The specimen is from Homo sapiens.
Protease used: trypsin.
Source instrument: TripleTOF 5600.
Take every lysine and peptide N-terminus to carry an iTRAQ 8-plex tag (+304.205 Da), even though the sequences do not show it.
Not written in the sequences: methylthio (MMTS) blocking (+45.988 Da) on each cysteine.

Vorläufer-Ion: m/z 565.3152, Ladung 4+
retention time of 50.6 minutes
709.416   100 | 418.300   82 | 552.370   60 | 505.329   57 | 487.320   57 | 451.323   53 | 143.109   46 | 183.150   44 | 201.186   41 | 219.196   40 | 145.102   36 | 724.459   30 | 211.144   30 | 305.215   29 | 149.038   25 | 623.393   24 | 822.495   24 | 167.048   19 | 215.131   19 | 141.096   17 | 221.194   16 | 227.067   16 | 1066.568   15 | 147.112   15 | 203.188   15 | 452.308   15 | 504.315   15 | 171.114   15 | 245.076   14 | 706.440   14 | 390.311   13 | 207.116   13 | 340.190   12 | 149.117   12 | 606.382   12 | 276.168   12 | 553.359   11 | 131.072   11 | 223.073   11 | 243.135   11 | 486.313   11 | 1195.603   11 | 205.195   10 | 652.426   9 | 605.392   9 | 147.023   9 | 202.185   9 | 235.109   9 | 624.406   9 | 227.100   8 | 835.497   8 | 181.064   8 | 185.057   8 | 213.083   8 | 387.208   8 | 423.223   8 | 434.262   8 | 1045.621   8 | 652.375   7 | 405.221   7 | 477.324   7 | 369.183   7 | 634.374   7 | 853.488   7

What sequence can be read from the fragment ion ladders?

From precursor m/z 565.3152 and charge 4+, the neutral mass comes to 2257.232 Da.

y ladder as read from the C-terminus, with water plus a proton (19.018) as the base:
y1 451.323: +432.305 = K(+304.21)
y2 552.370: +101.047 = T
y3 623.393: +71.023 = A
y4 724.459: +101.066 = T
y5 853.488: +129.029 = E
Remaining mass between the last y ion and MH+: 1404.75 = a gap, left open

In the b series, reading runs from the N-terminus and begins at a proton (1.007):
b1 418.300: +417.293 = L/I with the terminal +304.21
b2 505.329: +87.029 = S
b4 709.416: +204.087 = maybe F + G; order not shown
b5 822.495: +113.079 = L/I
b7 1066.568: +244.073 = maybe D + E, or M(+15.99) + P; order not shown
b8 1195.603: +129.035 = E

The complement of y 853.488 lies 210.16 from b 1195.603: maybe L/I + P; order not shown

These singly charged ions give only part of the sequence: LS<gap 204.087>L<gap 244.073>E<gap 210.16>ETATK. Leu and Ile weigh the same, so both are written L.

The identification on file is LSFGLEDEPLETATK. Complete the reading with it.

Gap 204.087 -> FG (204.090)
Gap 244.073 -> ED (244.070)
Gap 210.16 -> PL (210.137)
Peptide mass: 2257.230 Da (calculated).

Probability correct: 99%
Fragment ions: 709.416: b4; 418.300: b1; 552.370: y2; 505.329: b2; 487.320: b2-H2O; 451.323: y1; 183.150: int(PL-CO); 724.459: y4; 211.144: int(PL); 623.393: y3; 822.495: b5; 227.067: int(ED-H2O); 1066.568: b7; 245.076: int(ED); 706.440: y4-H2O; 606.382: y3-NH3; 243.135: int(LE); 1195.603: b8; 605.392: y3-H2O; 235.109: int(SF); 624.406: a3; 227.100: int(EP); 835.497: y5-H2O; 1045.621: y7-H2O; 634.374: b3-H2O; 853.488: y5